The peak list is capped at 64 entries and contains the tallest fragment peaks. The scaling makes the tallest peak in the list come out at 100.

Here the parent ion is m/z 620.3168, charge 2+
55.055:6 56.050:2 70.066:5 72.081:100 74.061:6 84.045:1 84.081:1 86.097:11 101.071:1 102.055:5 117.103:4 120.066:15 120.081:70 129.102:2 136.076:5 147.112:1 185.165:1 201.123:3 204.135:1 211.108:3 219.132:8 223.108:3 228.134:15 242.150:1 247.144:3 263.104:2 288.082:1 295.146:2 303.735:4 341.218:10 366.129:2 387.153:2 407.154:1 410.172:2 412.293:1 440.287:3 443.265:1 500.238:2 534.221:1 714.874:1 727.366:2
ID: VQLVGDDFFVT
Confidence in the match: firm
Elemental formula: C58H86N12O18
Precursor error: +0.6 ppm
Taxon: Fructobacillus tropaeoli
Specificity: one end was not made by the enzyme
Peak identities:
immonium V: 72.081
immonium T: 74.061
immonium Q-NH3: 84.045
immonium L/I: 86.097
immonium Q: 101.071
y1-H2O+: 102.055
y1+: 120.066
immonium F: 120.081
y2-H2O+: 201.123
b2-NH3+: 211.108
y2+: 219.132
b2+: 228.134
internal QL: 242.150
internal FV: 247.144
internal DF: 263.104
internal GDD: 288.082
internal FF: 295.146
b3+: 341.218
internal VGDD: 387.153
internal DFF: 410.172
a4+: 412.293
b4+: 440.287
b7+: 727.366

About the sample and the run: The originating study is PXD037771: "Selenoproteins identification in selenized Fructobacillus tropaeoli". organism=Fructobacillus tropaeoli. Sample details: strain: CRL 2034; material: cell-free extract; medium: MRSf; time: 24 h growth; extract: size-exclusion chromatography selenium peak fraction, trypsin digest. Protease for the digest: trypsin. Instrument used: Q Exactive HF. Fragmentation used: HCD.